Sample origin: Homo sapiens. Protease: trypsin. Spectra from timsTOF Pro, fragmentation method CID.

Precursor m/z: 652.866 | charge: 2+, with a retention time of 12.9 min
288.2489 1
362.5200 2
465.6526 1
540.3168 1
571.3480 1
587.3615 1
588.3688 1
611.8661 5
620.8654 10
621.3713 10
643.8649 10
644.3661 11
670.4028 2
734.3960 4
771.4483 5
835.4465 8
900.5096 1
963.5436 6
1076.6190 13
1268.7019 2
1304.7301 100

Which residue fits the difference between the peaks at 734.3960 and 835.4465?
The spacing comes out at 101.0505. That corresponds to threonine (T), residue mass 101.0477.

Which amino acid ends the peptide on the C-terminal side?
Arginine (R).

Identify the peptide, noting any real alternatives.
EVLKTM[+15.9949]WLLR
Probability: 99%
Other possibilities: none in contention

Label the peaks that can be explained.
{"b5": 571.35, "y4": 587.36, "parent-H2O^2+": 643.86, "parent-NH3^2+": 644.37, "y5-CH4SO": 670.40, "y5": 734.40, "y6-CH4SO": 771.45, "y6": 835.45, "y7": 963.54, "y8": 1076.62, "parent": 1304.73}

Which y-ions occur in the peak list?
y4, y5, y6, y7 and y8.

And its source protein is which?
Avidin (AVD, P02701, Gallus gallus), residues 115 to 124.

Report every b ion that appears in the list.
b5.

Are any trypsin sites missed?
Yes: after K4 (1 in all).